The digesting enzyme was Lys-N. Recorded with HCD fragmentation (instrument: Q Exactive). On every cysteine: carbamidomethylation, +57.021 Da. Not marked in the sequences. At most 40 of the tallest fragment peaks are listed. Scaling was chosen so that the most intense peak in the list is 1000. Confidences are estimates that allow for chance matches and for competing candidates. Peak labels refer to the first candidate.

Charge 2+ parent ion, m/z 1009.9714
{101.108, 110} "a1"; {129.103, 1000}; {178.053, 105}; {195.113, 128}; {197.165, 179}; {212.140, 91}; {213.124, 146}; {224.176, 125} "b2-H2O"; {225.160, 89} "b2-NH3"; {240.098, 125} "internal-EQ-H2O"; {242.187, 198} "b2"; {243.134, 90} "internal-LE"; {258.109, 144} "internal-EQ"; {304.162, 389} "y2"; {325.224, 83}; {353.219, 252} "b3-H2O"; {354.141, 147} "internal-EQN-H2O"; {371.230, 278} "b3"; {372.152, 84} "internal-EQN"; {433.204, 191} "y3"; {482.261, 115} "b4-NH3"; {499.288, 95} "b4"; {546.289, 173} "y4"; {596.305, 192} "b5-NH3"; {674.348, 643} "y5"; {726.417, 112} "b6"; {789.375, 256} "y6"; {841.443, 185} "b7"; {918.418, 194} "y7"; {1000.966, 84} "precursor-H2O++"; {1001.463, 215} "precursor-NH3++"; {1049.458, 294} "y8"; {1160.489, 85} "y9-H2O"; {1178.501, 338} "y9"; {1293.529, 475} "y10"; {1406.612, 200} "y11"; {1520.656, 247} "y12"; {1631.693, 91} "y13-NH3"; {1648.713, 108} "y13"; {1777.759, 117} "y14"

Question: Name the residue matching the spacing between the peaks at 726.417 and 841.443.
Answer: They sit 115.026 apart, and that matches aspartate (D) (residue mass 115.027).

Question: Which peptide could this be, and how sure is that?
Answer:
#1 KLEQNLDEMEDQLERE: 0.99

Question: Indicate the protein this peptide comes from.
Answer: Paramyosin (A0A1I8JI03), residues 1052 to 1067 (other genes whose proteins hold it: 3).

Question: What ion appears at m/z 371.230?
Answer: That peak, m/z 371.230, is b3: the first 3 residues (KLE), charge 1+.